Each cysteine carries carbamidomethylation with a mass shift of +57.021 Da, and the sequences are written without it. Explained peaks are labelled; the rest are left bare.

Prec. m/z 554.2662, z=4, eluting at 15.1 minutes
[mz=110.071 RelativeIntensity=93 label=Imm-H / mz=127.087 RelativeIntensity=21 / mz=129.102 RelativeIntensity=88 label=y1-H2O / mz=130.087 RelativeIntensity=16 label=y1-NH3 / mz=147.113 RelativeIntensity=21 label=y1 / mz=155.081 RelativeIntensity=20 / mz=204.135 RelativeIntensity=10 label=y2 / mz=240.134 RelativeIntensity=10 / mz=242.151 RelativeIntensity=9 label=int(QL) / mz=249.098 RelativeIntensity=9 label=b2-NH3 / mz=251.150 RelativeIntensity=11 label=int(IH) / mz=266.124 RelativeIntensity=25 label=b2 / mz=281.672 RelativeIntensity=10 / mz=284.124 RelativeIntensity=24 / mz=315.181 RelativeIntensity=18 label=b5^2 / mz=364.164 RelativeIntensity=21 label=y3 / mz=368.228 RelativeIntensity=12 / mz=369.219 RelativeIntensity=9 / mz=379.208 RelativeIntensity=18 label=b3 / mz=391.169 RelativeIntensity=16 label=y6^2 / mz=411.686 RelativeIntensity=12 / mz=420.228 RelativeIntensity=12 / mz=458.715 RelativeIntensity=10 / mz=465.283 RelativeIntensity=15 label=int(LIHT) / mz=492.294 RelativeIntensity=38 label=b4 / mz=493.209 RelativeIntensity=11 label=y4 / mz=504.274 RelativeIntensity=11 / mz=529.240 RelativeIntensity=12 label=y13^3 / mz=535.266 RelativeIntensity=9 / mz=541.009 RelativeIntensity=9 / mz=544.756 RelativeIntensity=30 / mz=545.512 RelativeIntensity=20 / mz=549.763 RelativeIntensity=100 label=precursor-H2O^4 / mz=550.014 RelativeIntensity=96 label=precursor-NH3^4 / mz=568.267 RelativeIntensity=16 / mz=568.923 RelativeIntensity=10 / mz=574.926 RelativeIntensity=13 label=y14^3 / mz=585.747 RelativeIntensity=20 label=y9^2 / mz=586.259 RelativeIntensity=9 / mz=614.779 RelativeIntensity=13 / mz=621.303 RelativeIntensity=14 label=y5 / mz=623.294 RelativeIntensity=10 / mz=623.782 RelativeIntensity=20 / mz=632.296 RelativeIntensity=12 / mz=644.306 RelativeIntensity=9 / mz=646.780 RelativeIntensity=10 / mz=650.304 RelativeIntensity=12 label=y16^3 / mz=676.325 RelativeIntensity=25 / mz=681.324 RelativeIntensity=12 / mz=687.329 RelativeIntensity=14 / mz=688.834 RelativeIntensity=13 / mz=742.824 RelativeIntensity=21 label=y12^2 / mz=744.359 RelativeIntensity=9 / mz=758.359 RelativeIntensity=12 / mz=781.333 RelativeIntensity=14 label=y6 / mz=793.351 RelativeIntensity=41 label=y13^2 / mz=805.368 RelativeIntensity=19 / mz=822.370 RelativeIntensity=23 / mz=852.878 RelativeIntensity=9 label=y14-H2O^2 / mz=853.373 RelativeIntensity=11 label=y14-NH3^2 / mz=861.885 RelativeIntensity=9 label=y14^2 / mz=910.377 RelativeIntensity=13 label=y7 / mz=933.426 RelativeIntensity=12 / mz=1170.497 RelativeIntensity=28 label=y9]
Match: HQLIHTGEKPYECKECGK - 0.99
Elemental formula: C94H148N28O30S2 | Calculated monoisotopic mass: 2213.0358 Da | Mass error: -0.0 ppm

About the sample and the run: Fragmentation method: HCD. The sample consists of synthetic peptides.